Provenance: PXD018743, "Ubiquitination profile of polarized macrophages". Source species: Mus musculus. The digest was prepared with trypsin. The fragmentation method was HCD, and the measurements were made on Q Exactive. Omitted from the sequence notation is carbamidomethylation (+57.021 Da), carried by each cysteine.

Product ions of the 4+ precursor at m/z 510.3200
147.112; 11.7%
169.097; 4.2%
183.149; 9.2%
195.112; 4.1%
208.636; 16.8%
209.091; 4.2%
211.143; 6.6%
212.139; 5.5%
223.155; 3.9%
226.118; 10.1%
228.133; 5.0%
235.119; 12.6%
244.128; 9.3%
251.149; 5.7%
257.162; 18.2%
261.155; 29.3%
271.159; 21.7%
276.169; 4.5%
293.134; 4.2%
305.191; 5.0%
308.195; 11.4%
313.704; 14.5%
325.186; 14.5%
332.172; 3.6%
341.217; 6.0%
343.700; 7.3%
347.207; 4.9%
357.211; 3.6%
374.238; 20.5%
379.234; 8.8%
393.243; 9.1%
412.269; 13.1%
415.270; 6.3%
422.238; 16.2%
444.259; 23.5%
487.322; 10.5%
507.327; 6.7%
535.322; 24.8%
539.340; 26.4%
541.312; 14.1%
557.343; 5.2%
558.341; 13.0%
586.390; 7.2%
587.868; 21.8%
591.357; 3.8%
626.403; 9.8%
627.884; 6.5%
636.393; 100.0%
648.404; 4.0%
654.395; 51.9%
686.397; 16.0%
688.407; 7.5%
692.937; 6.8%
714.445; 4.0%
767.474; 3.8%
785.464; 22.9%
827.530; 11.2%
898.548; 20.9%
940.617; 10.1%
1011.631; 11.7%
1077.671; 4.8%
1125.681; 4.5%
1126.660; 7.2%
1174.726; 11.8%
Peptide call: FKAPPILPPHLLQVILNK
P(correct): 99%
Other possibilities: none
Modifications: none; Calculated monoisotopic mass: 2037.2503 Da; Error: +0.3 ppm
Peak assignments:
147.112; 11.7% [y1]
169.097; 4.2% [internal AP]
183.149; 9.2% [internal PI-CO]
195.112; 4.1% [internal PP]
208.636; 16.8% [unassigned]
209.091; 4.2% [unassigned]
211.143; 6.6% [internal PI]
212.139; 5.5% [unassigned]
223.155; 3.9% [internal HL-CO]
226.118; 10.1% [unassigned]
228.133; 5.0% [internal QV]
235.119; 12.6% [internal PH]
244.128; 9.3% [y2-NH3]
251.149; 5.7% [internal HL]
257.162; 18.2% [unassigned]
261.155; 29.3% [y2]
271.159; 21.7% [b5++]
276.169; 4.5% [b2]
293.134; 4.2% [unassigned]
305.191; 5.0% [unassigned]
308.195; 11.4% [internal PPI]
313.704; 14.5% [unassigned]
325.186; 14.5% [unassigned]
332.172; 3.6% [internal PPH]
341.217; 6.0% [internal LQV]
343.700; 7.3% [unassigned]
347.207; 4.9% [b3]
357.211; 3.6% [y3-NH3]
374.238; 20.5% [y3]
379.234; 8.8% [internal APPI]
393.243; 9.1% [unassigned]
412.269; 13.1% [unassigned]
415.270; 6.3% [unassigned]
422.238; 16.2% [unassigned]
444.259; 23.5% [b4]
487.322; 10.5% [y4]
507.327; 6.7% [unassigned]
535.322; 24.8% [unassigned]
539.340; 26.4% [y9++]
541.312; 14.1% [b5]
557.343; 5.2% [unassigned]
558.341; 13.0% [internal PPHLL]
586.390; 7.2% [y5]
587.868; 21.8% [y10++]
591.357; 3.8% [unassigned]
626.403; 9.8% [a6]
627.884; 6.5% [y11-NH3++]
636.393; 100.0% [y11++]
648.404; 4.0% [unassigned]
654.395; 51.9% [b6]
686.397; 16.0% [internal PPHLLQ]
688.407; 7.5% [internal PHLLQV]
692.937; 6.8% [y12++]
714.445; 4.0% [y6]
767.474; 3.8% [b7]
785.464; 22.9% [unassigned]
827.530; 11.2% [y7]
898.548; 20.9% [unassigned]
940.617; 10.1% [y8]
1011.631; 11.7% [unassigned]
1077.671; 4.8% [y9]
1125.681; 4.5% [unassigned]
1126.660; 7.2% [unassigned]
1174.726; 11.8% [y10]